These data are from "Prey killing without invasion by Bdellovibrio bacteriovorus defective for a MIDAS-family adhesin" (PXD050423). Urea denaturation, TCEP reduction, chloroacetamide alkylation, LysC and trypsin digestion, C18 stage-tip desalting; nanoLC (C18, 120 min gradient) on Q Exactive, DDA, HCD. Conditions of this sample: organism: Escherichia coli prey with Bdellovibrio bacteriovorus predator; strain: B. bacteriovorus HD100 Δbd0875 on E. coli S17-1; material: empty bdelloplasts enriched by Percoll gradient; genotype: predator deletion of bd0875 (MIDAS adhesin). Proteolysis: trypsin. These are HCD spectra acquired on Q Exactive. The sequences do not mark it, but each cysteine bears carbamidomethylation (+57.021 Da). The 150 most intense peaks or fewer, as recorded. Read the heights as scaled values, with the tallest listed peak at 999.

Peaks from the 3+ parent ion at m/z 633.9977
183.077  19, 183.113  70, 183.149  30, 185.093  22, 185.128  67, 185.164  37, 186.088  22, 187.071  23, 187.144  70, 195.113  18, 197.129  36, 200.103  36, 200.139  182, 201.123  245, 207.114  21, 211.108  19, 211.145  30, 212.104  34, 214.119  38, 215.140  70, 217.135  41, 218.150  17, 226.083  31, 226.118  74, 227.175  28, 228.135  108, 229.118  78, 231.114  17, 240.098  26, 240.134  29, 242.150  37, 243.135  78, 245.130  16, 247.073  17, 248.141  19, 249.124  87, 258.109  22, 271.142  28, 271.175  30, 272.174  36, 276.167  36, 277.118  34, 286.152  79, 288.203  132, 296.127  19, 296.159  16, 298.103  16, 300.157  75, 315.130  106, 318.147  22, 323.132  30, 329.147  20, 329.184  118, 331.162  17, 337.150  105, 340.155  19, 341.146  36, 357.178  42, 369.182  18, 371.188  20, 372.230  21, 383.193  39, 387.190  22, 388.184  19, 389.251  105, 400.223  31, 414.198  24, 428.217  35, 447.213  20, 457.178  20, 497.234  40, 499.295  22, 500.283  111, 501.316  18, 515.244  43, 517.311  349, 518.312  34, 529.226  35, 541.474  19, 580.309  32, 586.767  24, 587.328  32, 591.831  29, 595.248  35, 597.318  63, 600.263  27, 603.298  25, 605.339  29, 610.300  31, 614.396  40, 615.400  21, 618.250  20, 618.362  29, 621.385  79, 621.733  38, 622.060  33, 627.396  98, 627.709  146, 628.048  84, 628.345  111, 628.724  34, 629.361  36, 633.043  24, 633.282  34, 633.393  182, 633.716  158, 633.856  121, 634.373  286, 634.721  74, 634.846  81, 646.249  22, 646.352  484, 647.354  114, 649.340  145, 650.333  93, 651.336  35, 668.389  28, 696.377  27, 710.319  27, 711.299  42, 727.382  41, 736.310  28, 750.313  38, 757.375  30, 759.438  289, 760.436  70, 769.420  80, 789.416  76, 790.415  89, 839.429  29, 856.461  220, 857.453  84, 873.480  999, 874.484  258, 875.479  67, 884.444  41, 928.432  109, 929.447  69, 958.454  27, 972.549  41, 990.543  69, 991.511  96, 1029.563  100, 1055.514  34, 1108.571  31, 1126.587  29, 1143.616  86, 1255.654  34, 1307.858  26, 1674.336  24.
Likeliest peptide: SLQADLENGVNLEQTIR (99%)
PTMs: none
Chemical formula: C79H134N24O30
Backbone bonds with an ion: 13 of 16
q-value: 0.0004
Peptide ends: one end was not made by the enzyme
Residues the ladder does not order: S1-L2, L6-E7, I16-R17
Ion assignments: 873.480 is y7; 646.352 is y5; 517.311 is y4; 759.438 is y6; 874.484 is y7 isotope; 201.123 is b2; 856.461 is y7-NH3; 200.139 is int(NL-CO); 288.203 is y2; 329.184 is b3; 647.354 is y5 isotope; 500.283 is y4-NH3; 628.345 is y5-H2O; 928.432 is b9; 228.135 is int(NL); 315.130 is int(QAD); 389.251 is y3; 1029.563 is y9; 1143.616 is y10; 243.135 is int(LE); 229.118 is int(DL); 300.157 is int(ADL); 760.436 is y6 isotope; 215.140 is int(TI); 183.113 is b2-H2O; 187.144 is int(TI-CO); 515.244 is b5; 357.178 is int(LEN); 972.549 is y8; 497.234 is b5-H2O; 383.193 is b4-NH3; 214.119 is int(VN); 242.150 is int(LQ); 197.129 is int(TI-H2O); 200.103 is int(QA); 428.217 is int(LQAD); 518.312 is y4 isotope; 400.223 is b4; 271.175 is y2-NH3; 757.375 is b7; 1126.587 is y10-NH3; 271.142 is int(NGV); 240.098 is int(EQ-H2O); 414.198 is int(LENG); 187.071 is int(AD); 499.295 is y4-H2O; 258.109 is int(EQ)